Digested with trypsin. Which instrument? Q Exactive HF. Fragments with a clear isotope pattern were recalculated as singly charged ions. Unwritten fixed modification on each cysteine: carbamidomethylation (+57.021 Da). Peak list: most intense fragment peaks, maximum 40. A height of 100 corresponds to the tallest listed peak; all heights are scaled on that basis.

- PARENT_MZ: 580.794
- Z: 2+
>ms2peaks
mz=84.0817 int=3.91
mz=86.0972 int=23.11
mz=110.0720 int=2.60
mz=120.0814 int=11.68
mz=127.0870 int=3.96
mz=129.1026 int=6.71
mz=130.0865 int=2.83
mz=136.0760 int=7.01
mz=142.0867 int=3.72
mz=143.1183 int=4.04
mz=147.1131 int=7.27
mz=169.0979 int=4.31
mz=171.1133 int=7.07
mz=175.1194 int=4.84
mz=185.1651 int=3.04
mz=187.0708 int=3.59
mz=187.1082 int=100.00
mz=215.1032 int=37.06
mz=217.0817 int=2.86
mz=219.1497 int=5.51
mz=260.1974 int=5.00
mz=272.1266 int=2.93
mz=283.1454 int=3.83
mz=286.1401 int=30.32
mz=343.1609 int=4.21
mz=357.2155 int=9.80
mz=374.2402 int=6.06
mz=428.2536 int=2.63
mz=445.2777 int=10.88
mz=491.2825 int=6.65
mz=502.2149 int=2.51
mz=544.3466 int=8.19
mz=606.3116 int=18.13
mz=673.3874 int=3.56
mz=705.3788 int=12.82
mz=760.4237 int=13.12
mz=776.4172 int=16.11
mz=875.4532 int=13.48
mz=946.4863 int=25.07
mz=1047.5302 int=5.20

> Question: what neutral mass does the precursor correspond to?
The value is 1159.573 Da, the product of (m/z − 1.00728) and 2.

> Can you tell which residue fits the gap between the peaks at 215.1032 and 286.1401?
The residue mass of alanine (A) is 71.0371, which matches the gap of 71.0369.

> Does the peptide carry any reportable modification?
No, none to report.

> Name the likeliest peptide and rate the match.
- DVADSEVANLK: high

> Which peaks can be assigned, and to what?
* 147.1131 = y1
* 260.1974 = y2
* 374.2402 = y3
* 445.2777 = y4
* 544.3466 = y5
* 673.3874 = y6
* 760.4237 = y7
* 875.4532 = y8
* 946.4863 = y9
* 215.1032 = b2
* 286.1401 = b3
* 129.1026 = y1-H2O
* 130.0865 = y1-NH3
* 357.2155 = y3-NH3
* 428.2536 = y4-NH3
* 187.1082 = a2
* 143.1183 = int. VA-CO
* 171.1133 = int. VA
* 187.0708 = int. AD
* 217.0817 = int. SE
* 84.0817 = imm. K-NH3
* 86.0972 = imm. L/I

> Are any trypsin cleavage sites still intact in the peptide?
There are none.